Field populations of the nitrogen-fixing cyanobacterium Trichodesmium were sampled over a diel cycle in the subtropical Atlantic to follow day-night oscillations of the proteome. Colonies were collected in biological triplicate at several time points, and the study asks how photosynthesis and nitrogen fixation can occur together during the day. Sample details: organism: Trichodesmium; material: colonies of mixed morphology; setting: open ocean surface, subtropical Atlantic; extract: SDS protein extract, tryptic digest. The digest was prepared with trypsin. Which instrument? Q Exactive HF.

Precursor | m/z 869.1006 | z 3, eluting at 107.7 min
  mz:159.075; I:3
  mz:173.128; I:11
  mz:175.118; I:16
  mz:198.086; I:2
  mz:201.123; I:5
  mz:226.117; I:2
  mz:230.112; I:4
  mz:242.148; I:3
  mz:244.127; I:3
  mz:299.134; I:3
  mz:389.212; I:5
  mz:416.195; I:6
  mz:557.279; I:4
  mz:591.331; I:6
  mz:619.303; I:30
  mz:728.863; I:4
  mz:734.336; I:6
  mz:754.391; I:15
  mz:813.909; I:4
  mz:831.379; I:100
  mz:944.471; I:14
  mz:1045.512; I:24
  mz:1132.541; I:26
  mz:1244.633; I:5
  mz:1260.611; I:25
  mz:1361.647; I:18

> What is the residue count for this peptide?
Number of residues: 25.

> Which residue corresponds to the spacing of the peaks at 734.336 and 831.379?
The match is proline (P): gap 97.043, residue mass 97.053.

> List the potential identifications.
DKGTGKEQSISITGASTLPDTEVDR
Match probability: 99%
Other contenders: none

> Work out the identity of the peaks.
y1 (175.118), y3 (389.212), y5 (619.303), y6 (734.336), y7 (831.379), y7^2+ (416.195), y8 (944.471), y9 (1045.512), y10 (1132.541), y12 (1260.611), y13 (1361.647), b2 (244.127), b5^2+ (230.112), b12 (1244.633), b2-H2O (226.117), b11-H2O^2+ (557.279), b15-NH3^2+ (728.863), int. GT (159.075), int. SI-CO (173.128), int. SI (201.123)

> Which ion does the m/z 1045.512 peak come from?
Peak m/z 1045.512 -> y9: the last 9 residues (TLPDTEVDR), charge 1+.

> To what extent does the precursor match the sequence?
With a calculated m/z of 869.1032, the error comes to -3.0 ppm.

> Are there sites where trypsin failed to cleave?
Yes: after K2 and K6 (2 in all).